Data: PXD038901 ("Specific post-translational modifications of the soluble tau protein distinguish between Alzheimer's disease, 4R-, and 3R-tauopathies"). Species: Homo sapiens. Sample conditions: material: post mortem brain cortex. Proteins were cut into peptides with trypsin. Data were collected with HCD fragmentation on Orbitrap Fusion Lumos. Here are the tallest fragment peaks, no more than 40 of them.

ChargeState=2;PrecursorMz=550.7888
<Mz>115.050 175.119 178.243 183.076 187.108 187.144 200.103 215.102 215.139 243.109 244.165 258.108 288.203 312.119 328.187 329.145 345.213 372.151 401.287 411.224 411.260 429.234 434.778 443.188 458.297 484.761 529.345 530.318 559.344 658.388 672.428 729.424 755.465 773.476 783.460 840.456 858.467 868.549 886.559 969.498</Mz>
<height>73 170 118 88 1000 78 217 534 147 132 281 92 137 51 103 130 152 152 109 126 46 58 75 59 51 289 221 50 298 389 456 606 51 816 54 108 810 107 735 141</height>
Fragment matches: 175.12 -> y1, 288.20 -> y2, 401.29 -> y3, 529.35 -> y4, 658.39 -> y5, 729.42 -> y6, 858.47 -> y7, 115.05 -> b1, 243.11 -> b2, 372.15 -> b3, 443.19 -> b4, 840.46 -> y7-18, 969.50 -> y8-17, 484.76 -> y8-18^2+, 329.15 -> internal QEA
First choice: (+43.01)-AQEAEQLLR
ID confidence: highly likely, 90%
Monoisotopic mass: 1099.5622 Da | Mass error: +0.8 ppm | Intensity explained: 38% | Backbone bonds with an ion: 8 of 8 | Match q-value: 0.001 | Species: Homo sapiens